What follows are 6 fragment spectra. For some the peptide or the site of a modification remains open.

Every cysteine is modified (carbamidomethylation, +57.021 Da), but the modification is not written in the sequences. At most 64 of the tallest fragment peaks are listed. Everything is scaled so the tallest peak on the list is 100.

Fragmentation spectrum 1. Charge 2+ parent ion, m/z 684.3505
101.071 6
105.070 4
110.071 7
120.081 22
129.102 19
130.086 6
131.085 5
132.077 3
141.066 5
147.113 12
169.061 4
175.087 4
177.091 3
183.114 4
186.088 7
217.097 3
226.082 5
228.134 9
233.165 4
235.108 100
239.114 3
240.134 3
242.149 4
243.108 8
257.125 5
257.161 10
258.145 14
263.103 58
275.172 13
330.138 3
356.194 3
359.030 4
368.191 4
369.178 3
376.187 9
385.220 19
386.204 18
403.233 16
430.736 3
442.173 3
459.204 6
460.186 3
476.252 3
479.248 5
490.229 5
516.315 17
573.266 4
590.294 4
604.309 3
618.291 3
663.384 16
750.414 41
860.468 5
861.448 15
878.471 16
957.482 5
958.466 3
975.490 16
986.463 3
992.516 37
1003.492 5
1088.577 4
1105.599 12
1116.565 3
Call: DFLNQSFIQQK
Confidence: near certain, 99%
Alternative assignments: none
Precursor mass error: -1.2 ppm
Backbone bonds with an ion: 9 of 10
Cleavage: one end was not made by the enzyme
Fragment ions:
235.108 → a2
263.103 → b2
750.414 → y6
992.516 → y8
120.081 → immonium F
385.220 → y3-H2O
129.102 → y1-H2O
386.204 → y3-NH3
516.315 → y4
878.471 → y7
975.490 → y8-NH3
403.233 → y3
663.384 → y5
861.448 → y7-NH3
258.145 → y2-NH3
275.172 → y2
147.113 → y1
1105.599 → y9
257.161 → y2-H2O
376.187 → b3
228.134 → internal LN
243.108 → internal NQ
130.086 → y1-NH3
101.071 → immonium Q
257.125 → internal QQ
490.229 → b4
860.468 → y7-H2O
242.149 → internal IQ
1088.577 → y9-NH3
590.294 → a5
356.194 → internal LNQ
476.252 → internal QSFI
618.291 → b5
430.736 → y7-H2O 2+
330.138 → internal NQS

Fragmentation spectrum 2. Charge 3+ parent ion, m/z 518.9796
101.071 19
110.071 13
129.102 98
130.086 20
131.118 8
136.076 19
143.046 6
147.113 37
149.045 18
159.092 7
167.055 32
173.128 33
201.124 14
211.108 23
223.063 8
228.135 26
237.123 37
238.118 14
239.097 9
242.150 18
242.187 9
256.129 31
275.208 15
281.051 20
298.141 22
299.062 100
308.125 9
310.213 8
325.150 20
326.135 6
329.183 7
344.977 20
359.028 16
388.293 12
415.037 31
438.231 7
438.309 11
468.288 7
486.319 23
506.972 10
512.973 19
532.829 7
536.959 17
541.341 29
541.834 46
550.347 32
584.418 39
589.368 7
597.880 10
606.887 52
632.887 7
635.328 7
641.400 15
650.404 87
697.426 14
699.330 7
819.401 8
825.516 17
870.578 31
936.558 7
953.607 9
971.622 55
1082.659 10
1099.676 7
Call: [Formyl]-NLSLQTGTKPVLKK
Confidence: likely, 80%
Alternative assignments: none
Fragment ions:
129.102 → y1-H2O
650.404 → y12 2+
971.622 → y9
606.887 → y11 2+
541.834 → y10-NH3 2+
584.418 → y5
147.113 → y1
173.128 → internal LS-CO
550.347 → y10 2+
870.578 → y8
256.129 → b2
541.341 → y10-H2O 2+
228.135 → a2
486.319 → y9 2+
130.086 → y1-NH3
325.150 → b3-H2O
512.973 → p-H2O 3+
101.071 → immonium Q
242.150 → internal LQ
275.208 → y2
641.400 → y12-H2O 2+
238.118 → b2-H2O
201.124 → internal LS
388.293 → y3
438.309 → internal KPVL
1082.659 → y10-NH3
597.880 → y11-H2O 2+
242.187 → internal LK
953.607 → y9-H2O
310.213 → internal PVL
1099.676 → y10
329.183 → internal SLQ
438.231 → b4-H2O
143.046 → b1
326.135 → b3-NH3

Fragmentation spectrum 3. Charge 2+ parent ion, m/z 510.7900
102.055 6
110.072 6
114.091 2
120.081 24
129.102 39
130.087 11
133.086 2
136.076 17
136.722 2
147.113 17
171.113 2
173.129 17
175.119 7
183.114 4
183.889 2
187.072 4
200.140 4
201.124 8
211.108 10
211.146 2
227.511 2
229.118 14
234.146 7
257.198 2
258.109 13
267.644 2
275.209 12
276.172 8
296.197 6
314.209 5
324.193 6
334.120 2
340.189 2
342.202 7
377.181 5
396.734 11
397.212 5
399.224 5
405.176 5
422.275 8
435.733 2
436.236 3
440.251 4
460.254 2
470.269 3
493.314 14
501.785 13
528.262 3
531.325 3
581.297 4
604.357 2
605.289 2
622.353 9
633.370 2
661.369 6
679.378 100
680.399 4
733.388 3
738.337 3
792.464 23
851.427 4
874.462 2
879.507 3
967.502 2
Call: [Formyl]-LSLGEAFKK
Confidence: very likely, 85%
Alternative assignments: none
Precursor mass error: +0.3 ppm
Backbone bonds with an ion: 8 of 8
Fragment ions:
679.378 → y6
129.102 → y1-H2O
120.081 → immonium F
792.464 → y7
147.113 → y1
229.118 → b2
493.314 → y4
501.785 → p-H2O 2+
258.109 → internal GEA
275.209 → y2
130.087 → y1-NH3
396.734 → y7 2+
211.108 → b2-H2O
622.353 → y5
276.172 → internal FK
422.275 → y3
201.124 → a2
342.202 → b3
324.193 → b3-H2O
661.369 → y6-H2O
102.055 → immonium E
405.176 → internal GEAF
399.224 → b4
314.209 → a3
187.072 → internal GE
440.251 → y8 2+
581.297 → b6-H2O
528.262 → b5
879.507 → y8
340.189 → y6 2+
257.198 → y2-H2O
114.091 → a1
171.113 → internal LG
874.462 → b8

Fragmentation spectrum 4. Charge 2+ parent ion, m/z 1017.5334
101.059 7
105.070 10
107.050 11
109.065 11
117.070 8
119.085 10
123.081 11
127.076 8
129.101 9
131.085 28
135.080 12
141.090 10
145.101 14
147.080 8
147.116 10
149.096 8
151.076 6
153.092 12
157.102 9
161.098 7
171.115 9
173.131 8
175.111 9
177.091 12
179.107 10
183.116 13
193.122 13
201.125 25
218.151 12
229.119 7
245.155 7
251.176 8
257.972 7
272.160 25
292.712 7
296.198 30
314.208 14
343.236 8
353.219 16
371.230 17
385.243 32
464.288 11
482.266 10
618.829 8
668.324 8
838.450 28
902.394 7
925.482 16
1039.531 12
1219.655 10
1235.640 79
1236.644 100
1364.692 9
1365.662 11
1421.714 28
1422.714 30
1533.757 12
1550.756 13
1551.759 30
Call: ISLAVEGEPVNSPNYFVAK
Confidence: near certain, 99%
Alternative assignments: none
Precursor mass error: +2.6 ppm
Backbone bonds with an ion: 13 of 18
Cleavage: one end was not made by the enzyme
Fragment ions:
1236.644 → y11 13C
1235.640 → y11
385.243 → b4
296.198 → b3-H2O
1422.714 → y13 13C
838.450 → y7
1421.714 → y13
201.125 → b2
272.160 → internal SLA
371.230 → internal SLAV
925.482 → y8
314.208 → b3
1550.756 → y14
183.116 → b2-H2O
1039.531 → y9
218.151 → y2
464.288 → y4
147.116 → y1
129.101 → y1-H2O
1364.692 → y12
173.131 → a2

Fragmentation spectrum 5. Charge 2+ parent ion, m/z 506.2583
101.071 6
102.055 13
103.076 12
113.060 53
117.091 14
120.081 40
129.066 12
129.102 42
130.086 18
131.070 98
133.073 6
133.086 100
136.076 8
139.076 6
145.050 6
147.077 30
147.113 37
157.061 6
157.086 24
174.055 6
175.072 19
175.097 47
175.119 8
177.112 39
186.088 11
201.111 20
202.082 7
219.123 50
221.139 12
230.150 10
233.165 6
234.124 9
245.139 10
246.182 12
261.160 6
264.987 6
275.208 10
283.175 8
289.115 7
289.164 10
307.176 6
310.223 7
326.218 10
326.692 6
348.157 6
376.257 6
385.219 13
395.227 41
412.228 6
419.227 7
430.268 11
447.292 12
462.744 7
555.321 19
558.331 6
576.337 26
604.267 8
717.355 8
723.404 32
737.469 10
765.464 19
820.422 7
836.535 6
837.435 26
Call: SSNFEATKK
Confidence: near certain, 99%
Alternative assignments: none
Precursor mass error: -1.2 ppm
Backbone bonds with an ion: 8 of 8
Cleavage: one end was not made by the enzyme
Fragment ions:
129.102 → y1-H2O
120.081 → immonium F
147.113 → y1
723.404 → y6
147.077 → a2
576.337 → y5
175.072 → b2
130.086 → y1-NH3
102.055 → immonium E
447.292 → y4
430.268 → y4-NH3
275.208 → y2
419.227 → y7 2+
462.744 → y8 2+
289.115 → b3
820.422 → y7-NH3
348.157 → internal FEA
558.331 → y5-H2O
376.257 → y3
157.061 → b2-H2O

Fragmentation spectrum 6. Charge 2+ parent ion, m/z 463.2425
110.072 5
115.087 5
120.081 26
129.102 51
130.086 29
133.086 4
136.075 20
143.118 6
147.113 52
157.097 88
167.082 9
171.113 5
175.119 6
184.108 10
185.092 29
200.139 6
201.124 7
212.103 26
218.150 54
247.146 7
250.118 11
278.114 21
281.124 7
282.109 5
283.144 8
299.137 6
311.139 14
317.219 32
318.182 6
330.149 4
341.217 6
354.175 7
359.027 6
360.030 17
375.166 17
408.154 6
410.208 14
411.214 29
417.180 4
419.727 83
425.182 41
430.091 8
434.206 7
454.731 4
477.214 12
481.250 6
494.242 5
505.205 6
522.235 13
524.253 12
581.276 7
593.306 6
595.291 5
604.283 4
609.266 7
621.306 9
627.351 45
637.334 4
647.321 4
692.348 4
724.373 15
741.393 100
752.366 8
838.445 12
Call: SPNYFVAK
Confidence: near certain, 99%
Alternative assignments: none
Precursor mass error: -0.1 ppm
Backbone bonds with an ion: 6 of 7
Cleavage: one end was not made by the enzyme
Fragment ions:
741.393 → y6
157.097 → a2
419.727 → y7 2+
218.150 → y2
147.113 → y1
129.102 → y1-H2O
627.351 → y5
425.182 → internal NYF
317.219 → y3
185.092 → b2
411.214 → y7-NH3 2+
130.086 → y1-NH3
120.081 → immonium F
212.103 → internal PN
278.114 → internal NY
136.075 → immonium Y
375.166 → internal PNY
724.373 → y6-NH3
311.139 → internal YF
410.208 → internal YFV
522.235 → internal PNYF
838.445 → y7
524.253 → internal NYFV
250.118 → internal NY-CO
184.108 → internal PN-CO
621.306 → internal PNYFV
167.082 → b2-H2O
283.144 → internal YF-CO
281.124 → b3-H2O
609.266 → b5
581.276 → a5
247.146 → internal FV
201.124 → y2-NH3
143.118 → internal VA-CO
299.137 → b3
200.139 → y2-H2O
318.182 → internal FVA
282.109 → b3-NH3
171.113 → internal VA
454.731 → p-NH3 2+

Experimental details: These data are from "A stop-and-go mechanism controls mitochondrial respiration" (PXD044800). Species: Saccharomyces cerevisiae. The study asks how assembly of respiratory complex IV and ATP synthase (complex V) is coordinated in yeast mitochondria, identifying the protein Mra1 as a brake on complex IV assembly. Mitochondria from wild-type and knockout yeast were analysed by complexome profiling (blue-native gel slices) and by differential label-free proteomics of triplicate mitochondrial preparations. Mitochondria solubilised in digitonin for blue-native PAGE slices, or in Laemmli buffer for SDS-PAGE sections; in-gel tryptic digestion; nano-LC C18 reversed phase; Orbitrap Exploris 480, positive mode, data-dependent HCD MS/MS, label-free. Proteolysis was carried out with trypsin. Data were collected on Orbitrap Exploris 480.